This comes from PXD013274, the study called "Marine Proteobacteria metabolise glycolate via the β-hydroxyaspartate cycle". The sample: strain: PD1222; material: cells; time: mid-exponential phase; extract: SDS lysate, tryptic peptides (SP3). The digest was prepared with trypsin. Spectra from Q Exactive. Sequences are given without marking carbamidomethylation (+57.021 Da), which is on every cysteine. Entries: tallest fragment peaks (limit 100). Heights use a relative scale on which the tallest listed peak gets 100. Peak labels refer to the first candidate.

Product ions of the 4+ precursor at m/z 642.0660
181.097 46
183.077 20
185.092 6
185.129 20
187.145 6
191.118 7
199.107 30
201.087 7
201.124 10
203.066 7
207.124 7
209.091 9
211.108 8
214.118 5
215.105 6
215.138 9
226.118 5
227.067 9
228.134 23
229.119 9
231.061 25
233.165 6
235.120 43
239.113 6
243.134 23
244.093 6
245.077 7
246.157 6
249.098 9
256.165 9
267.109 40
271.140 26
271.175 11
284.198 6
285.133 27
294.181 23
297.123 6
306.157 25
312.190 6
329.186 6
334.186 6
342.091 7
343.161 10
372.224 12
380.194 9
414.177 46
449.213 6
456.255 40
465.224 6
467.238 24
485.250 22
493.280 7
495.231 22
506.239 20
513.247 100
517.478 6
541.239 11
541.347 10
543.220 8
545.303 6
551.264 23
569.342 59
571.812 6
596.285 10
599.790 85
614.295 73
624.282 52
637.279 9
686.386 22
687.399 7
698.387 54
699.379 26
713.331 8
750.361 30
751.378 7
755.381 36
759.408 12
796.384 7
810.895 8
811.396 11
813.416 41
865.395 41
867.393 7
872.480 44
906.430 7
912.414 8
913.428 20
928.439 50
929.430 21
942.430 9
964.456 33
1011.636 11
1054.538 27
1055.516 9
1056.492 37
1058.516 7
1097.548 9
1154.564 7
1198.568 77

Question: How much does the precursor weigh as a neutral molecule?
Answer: Take the m/z, subtract 1.00728, multiply what remains by 4, and you get 2564.235 Da.

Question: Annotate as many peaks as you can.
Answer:
306.157 y2+
506.239 y4+
637.279 y5+
750.361 y6+
865.395 y7+
964.456 y8+
551.264 y9++
1198.568 y10+
599.790 y10++
755.381 y13++
1055.516 y18++
456.255 b4+
569.342 b5+
698.387 b6+
813.416 b7+
928.439 b8+
1056.492 b9+
810.895 y14-NH3++
796.384 b7-NH3+
541.347 a5+
294.181 internal PTI-H2O
312.190 internal PTI
334.186 internal PHV
449.213 internal PHVD
811.396 y14-NH3++ isotope

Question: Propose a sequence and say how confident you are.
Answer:
1. VREALEDDQPTIPHVDIMAEMR (prob. 0.99)

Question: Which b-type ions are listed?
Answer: b4, b5, b6, b7, b8 and b9.

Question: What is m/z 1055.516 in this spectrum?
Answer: It is y18++ at m/z 1055.516: the last 18 residues (LEDDQPTIPHVDIMAEMR), charge 2+.

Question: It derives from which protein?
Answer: Addiction module antitoxin, RelB/DinJ family (Pden_3591, A1B815), residues 67 to 88.

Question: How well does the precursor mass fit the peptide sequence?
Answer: Using the theoretical m/z of 642.0664, one obtains an error of -0.6 ppm.